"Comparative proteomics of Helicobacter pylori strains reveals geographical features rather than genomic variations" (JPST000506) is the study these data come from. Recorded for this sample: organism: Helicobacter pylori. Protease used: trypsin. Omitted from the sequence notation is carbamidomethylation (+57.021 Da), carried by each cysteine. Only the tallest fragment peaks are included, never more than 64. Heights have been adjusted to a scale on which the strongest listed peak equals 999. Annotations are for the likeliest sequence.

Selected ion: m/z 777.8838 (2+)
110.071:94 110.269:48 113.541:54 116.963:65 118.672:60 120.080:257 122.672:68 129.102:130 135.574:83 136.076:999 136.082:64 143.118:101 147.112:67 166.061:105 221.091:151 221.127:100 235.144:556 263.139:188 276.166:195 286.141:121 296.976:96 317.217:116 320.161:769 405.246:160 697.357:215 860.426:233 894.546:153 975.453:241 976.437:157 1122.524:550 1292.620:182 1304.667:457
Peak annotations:
| m/z | ion |
|---|---|
| 147.112 | y1 |
| 317.217 | y3 |
| 697.357 | y7 |
| 860.426 | y8 |
| 975.453 | y9 |
| 1122.524 | y10 |
| 1292.620 | y12 |
| 263.139 | b2 |
| 320.161 | b3 |
| 129.102 | y1-H2O |
| 235.144 | a2 |
| 221.091 | internal YG |
| 286.141 | internal DLG |
| 110.071 | imm H |
| 120.080 | imm F |
| 136.076 | imm Y |
Match: VYGLFDYGHADLGK [confident]
Molecular formula: C73H103N17O21 | Precursor mass error: +1.0 ppm | Explained intensity: 71% | Bonds covered: 8 of 13 | Stretches of unproven order: V1-Y2, G8-D11, L12-G13